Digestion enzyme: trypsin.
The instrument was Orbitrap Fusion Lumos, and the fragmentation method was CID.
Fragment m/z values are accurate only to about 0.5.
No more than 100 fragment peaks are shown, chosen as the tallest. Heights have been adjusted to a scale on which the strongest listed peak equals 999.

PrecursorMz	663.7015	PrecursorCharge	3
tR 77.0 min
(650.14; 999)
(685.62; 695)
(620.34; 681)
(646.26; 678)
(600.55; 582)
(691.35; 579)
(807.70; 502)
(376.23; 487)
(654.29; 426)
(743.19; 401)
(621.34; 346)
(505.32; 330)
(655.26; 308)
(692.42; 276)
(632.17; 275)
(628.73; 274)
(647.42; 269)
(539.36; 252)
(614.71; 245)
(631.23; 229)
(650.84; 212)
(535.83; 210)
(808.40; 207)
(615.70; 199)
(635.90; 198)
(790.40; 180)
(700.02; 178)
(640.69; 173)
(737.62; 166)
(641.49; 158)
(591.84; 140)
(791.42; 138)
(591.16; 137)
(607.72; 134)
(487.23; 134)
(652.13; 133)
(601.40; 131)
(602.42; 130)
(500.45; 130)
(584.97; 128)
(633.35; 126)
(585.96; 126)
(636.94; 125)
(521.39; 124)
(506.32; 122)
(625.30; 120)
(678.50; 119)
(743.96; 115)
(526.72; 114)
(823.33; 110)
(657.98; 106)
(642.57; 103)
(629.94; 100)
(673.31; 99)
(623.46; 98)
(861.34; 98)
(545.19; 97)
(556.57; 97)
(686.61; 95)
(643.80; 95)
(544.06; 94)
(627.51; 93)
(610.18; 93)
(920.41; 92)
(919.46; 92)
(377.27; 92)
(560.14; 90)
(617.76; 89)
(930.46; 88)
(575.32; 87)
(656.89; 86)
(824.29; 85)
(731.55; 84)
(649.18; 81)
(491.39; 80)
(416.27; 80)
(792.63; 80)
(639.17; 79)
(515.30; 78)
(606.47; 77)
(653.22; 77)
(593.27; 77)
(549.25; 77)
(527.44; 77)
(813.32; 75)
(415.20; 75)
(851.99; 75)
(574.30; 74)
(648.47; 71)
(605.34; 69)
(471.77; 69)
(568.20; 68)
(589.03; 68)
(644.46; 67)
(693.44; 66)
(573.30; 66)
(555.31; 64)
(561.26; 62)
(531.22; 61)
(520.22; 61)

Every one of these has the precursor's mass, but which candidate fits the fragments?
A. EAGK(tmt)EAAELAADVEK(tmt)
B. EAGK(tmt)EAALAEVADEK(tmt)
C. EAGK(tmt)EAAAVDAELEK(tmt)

B = EAGK(tmt)EAALAEVADEK(tmt).

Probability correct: 99%
Ion assignments:
376.23  y1
377.27  y1 isotope
500.45  b8 2+
505.32  y2
506.32  y2 isotope
535.83  b9 2+
600.55  b10 2+
620.34  y3
621.34  y3 isotope
623.46  y10 2+
650.14  b11 2+
685.62  b12 2+
691.35  y4
692.42  y4 isotope
743.19  b13 2+
790.40  y5
807.70  b14 2+
919.46  y6